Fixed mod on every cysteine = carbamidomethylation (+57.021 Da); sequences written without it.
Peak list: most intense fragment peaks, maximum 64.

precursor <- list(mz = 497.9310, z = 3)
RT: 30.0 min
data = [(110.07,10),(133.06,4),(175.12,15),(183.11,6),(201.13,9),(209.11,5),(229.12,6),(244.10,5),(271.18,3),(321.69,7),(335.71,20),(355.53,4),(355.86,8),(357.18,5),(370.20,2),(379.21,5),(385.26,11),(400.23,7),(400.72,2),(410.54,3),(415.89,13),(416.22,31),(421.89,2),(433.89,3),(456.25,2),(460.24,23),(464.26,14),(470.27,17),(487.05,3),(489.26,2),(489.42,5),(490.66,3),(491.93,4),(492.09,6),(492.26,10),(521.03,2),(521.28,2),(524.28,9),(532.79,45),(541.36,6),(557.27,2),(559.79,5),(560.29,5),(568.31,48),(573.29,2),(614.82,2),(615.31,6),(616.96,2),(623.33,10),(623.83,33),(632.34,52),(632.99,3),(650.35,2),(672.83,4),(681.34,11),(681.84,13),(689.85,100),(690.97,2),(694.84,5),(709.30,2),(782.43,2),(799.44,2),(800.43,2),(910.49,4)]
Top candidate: IDQAHQEERPIR
Match confidence: confident, 99%
Modifications: none | Chemical formula: C62H102N22O21 | Precursor error: +8.2 ppm | Intensity explained: 74% | Backbone bonds with an ion: 10 of 11 | Protein match: Eukaryotic translation initiation factor 3 subunit K (EIF3K, Q9UBQ5) | Observed mass: 1490.771 Da | Residues whose order the peaks leave open: P10-I11
Fragment matches:
m/z 689.85: y_11++
m/z 632.34: y_10++
m/z 568.31: y_9++
m/z 532.79: y_8++
m/z 623.83: y_10-NH3++
m/z 460.24: y_11+++
m/z 335.71: y_5++
m/z 175.12: y_1
m/z 464.26: y_7++
m/z 681.84: y_11-NH3++ isotope
m/z 385.26: y_3
m/z 681.34: y_11-NH3++
m/z 110.07: H immonium
m/z 492.26: parent-NH3+++
m/z 623.33: y_10-H2O++
m/z 524.28: y_8-NH3++
m/z 201.13: a_2
m/z 400.23: y_6++
m/z 541.36: y_4
m/z 229.12: b_2
m/z 357.18: b_3
m/z 379.21: y_9+++
m/z 209.11: internal-AH
m/z 244.10: internal-DQ
m/z 560.29: y_9-NH3++ isotope
m/z 559.79: y_9-NH3++
m/z 491.93: parent-H2O+++
m/z 271.18: y_4++
m/z 421.89: y_10+++

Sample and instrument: Organism of origin: Homo sapiens. MS/MS fragmentation: HCD.